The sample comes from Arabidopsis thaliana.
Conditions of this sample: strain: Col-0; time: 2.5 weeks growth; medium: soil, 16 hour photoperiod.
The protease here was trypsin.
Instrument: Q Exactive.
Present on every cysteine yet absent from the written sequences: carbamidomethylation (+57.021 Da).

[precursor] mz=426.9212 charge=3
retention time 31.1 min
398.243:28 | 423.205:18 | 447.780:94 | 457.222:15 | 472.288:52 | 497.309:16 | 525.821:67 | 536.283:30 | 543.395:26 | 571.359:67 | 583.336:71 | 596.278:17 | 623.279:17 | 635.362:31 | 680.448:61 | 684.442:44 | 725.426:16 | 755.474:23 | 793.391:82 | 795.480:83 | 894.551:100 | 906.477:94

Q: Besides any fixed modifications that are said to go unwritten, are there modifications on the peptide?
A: Nope.

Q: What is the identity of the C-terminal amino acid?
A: K, that is, lysine.

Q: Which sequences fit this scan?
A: IDGVVDHGLIIK
Probability correct: 0.99
Alternatives: -

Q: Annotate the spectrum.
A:
y7++	398.243
internal DHGL	423.205
y8++	447.780
y9++	497.309
y10++	525.821
y5	543.395
y11++	583.336
y6	680.448
b8	793.391
y7	795.480
y8	894.551
b9	906.477

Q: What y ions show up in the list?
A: y5, y6, y7, y8, y9, y10 and y11.

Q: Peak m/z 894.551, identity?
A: The ion at m/z 894.551 is y8, corresponding to the last 8 residues (VDHGLIIK), charge 1+.